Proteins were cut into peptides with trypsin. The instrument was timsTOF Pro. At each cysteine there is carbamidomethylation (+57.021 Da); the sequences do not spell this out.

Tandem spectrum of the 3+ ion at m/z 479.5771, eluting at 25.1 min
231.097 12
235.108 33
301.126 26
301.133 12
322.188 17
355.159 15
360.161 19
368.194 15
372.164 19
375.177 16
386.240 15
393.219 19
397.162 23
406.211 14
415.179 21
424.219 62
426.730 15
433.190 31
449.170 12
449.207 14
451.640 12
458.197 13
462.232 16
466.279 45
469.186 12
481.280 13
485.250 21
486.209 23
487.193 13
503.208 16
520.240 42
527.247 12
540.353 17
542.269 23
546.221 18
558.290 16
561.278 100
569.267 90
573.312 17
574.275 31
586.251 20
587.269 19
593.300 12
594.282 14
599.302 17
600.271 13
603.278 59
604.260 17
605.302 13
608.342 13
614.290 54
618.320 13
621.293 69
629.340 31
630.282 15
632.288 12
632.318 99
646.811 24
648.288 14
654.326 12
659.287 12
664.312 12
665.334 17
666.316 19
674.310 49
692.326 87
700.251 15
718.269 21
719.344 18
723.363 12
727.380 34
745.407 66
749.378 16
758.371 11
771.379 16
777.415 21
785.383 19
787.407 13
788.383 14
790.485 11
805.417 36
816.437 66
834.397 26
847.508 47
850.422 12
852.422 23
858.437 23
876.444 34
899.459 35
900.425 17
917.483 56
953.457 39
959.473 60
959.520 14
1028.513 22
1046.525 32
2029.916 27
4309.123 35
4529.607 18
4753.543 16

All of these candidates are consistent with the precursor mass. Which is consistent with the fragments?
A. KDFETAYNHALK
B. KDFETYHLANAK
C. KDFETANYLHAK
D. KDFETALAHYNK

KDFETALAHYNK, option D. Count of matched b and y ions: 7 for A, 5 for B, 7 for C and 12 for D.

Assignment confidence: 0.99
Peak labels:
424.219 y3
561.278 y4
632.318 y5
745.407 y6
816.437 y7
917.483 y8
1046.525 y9
520.240 b4
621.293 b5
692.326 b6
805.417 b7
876.444 b8
406.211 y3-H2O
1028.513 y9-H2O
503.208 b4-NH3
603.278 b5-H2O
604.260 b5-NH3
674.310 b6-H2O
787.407 b7-H2O
788.383 b7-NH3
858.437 b8-H2O
777.415 a7
322.188 int(LAH)
372.164 int(AHY)
485.250 int(LAHY)
486.209 int(AHYN)